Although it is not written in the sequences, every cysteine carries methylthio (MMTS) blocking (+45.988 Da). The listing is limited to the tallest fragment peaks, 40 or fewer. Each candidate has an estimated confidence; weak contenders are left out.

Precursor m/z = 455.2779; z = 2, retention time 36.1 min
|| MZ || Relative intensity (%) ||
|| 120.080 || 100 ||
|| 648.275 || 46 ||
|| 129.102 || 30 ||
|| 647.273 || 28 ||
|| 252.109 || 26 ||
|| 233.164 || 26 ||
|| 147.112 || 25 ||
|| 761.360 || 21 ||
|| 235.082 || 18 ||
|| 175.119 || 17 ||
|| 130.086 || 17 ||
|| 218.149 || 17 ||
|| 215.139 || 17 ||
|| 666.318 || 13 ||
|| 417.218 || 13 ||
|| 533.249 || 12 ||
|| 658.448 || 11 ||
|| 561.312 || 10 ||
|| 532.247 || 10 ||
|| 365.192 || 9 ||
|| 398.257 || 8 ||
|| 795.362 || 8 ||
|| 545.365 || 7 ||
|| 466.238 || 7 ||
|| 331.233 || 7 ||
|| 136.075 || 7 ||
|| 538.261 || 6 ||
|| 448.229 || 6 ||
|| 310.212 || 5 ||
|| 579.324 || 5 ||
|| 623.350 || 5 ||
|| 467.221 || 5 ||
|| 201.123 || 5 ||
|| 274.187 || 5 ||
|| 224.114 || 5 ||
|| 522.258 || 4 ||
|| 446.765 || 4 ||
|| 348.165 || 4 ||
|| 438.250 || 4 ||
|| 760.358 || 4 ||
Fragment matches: y1 +K 147.112, y2 +A 218.149, y3 +L 331.233, y5 +TI 545.365, y6 +L 658.448, y7++ +H 398.257, b2 +NH 252.109, b3 +L 365.192, b4 +T 466.238, b5 +I 579.324, y1-H2O 129.102, y1-NH3 130.086, y2-NH3 201.123, b2-NH3 235.082, b3-NH3 348.165, b4-H2O 448.229, b5-H2O 561.312, a2 224.114, p-NH3++ 446.765
Shortlist: {"NHLTILAK": "almost certain"}
PTMs: none; Elemental formula: C41H72N12O11; Monoisotopic mass: 908.5444 Da; Mass error: -3.4 ppm; Matched intensity: 39%; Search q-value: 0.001; Neutral mass: 908.541 Da
Probable second peptide in the scan: FLDDQNR, charge 2, m/z 454.22; its peaks: y1 175.119, y3 417.218, y4 532.247, y5 647.273, y6 760.358

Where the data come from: Sample organism: Marchantia polymorpha. Proteins were digested with trypsin. Instrument = Orbitrap Exploris 480; fragmentation = HCD.